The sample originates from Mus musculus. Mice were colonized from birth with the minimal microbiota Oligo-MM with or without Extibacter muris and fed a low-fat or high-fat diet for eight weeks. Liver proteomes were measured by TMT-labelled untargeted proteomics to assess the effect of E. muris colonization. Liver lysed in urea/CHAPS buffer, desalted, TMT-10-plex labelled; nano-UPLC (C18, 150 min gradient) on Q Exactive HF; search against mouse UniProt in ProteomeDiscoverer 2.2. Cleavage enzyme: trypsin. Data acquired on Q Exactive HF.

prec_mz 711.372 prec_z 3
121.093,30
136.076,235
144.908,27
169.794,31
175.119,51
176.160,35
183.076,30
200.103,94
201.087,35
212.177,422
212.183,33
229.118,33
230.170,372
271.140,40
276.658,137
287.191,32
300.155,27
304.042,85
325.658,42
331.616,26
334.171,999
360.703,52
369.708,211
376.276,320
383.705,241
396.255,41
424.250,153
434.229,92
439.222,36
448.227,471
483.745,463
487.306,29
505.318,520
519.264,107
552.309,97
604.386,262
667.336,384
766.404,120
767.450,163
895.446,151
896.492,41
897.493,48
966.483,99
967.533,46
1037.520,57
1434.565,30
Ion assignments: 334.17 (b4^2+); 505.32 (y2); 448.23 (b6^2+); 483.75 (b7^2+); 667.34 (b4); 230.17 (cleaved tag); 376.28 (y1); 604.39 (y3); 383.71 (b5^2+); 136.08 (Y immonium); 767.45 (y4); 424.25 (b2); 895.45 (b6); 276.66 (b3^2+); 766.40 (b5); 519.26 (b8^2+); 966.48 (b7); 552.31 (b3); 200.10 (AQ internal); 1037.52 (b8); 967.53 (y6); 325.66 (b4-17^2+); 396.26 (a2); 896.49 (y5); 271.14 (AAQ internal); 439.22 (b6-18^2+); 201.09 (EA internal); 229.12 (VE internal); 287.19 (b1); 183.08 (EA-18 internal); 487.31 (y2-18); 300.16 (VEA internal)
Candidates, best first:
- [TMT6plex]-GHQDVEAAQAEYVEK[TMT6plex] (99%)
Modified residues: a TMT 6/10/11-plex tag on the N-terminus and a TMT 6/10/11-plex tag on K15; Molecular formula: C87[13C]8H148N22[15N]2O31; Calculated mass: 2131.0951 Da; Matched intensity: 83%; Bonds covered: 14 of 14; Protein match: Propionyl-CoA carboxylase beta chain, mitochondrial (Pccb, Q99MN9); Observed mass: 2131.094 Da; Order not shown by the fragments: none